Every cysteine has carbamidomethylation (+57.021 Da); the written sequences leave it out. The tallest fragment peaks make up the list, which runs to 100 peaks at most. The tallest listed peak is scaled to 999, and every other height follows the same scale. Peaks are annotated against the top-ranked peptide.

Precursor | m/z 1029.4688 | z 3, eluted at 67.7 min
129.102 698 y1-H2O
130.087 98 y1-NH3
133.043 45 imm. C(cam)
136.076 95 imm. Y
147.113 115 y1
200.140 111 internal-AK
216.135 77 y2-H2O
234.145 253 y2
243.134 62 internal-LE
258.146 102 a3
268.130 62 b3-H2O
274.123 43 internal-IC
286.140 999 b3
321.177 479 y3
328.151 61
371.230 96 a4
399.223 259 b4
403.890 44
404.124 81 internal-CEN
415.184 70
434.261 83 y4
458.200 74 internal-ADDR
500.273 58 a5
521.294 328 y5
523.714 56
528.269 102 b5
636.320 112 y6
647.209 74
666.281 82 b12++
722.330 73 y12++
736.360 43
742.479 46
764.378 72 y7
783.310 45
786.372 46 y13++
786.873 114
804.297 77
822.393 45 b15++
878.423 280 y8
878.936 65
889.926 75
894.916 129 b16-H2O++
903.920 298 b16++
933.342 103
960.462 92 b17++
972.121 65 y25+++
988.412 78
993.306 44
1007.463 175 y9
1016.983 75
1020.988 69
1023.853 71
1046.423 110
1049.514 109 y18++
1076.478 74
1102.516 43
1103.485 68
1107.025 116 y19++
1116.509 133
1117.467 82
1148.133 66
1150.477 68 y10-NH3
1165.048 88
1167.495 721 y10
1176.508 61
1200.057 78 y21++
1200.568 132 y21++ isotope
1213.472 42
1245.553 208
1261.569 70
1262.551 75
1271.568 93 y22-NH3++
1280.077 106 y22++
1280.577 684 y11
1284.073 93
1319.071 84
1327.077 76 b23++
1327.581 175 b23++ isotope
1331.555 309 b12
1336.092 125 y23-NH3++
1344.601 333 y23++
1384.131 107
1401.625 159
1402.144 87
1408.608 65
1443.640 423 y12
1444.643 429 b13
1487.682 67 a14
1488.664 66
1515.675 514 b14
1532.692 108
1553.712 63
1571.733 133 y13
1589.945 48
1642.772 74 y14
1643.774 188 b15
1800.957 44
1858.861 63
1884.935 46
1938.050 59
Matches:
1) GDLLECADDRADLAKYICENQDSISSK: confident, 99%
Calculated mass: 3085.3968 Da
Mass error: -4.0 ppm
Matched intensity: 76%
Backbone bonds with an ion: 22 of 26

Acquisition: The sample was taken from Homo sapiens. Conditions of this sample: clinical group: histologically normal; time: fetal; material: gut; extract: basic reversed-phase peptide fractionation; method: basic reversed-phase fractionation, LTQ Orbitrap Elite; fraction: 05. Fragmentation: HCD.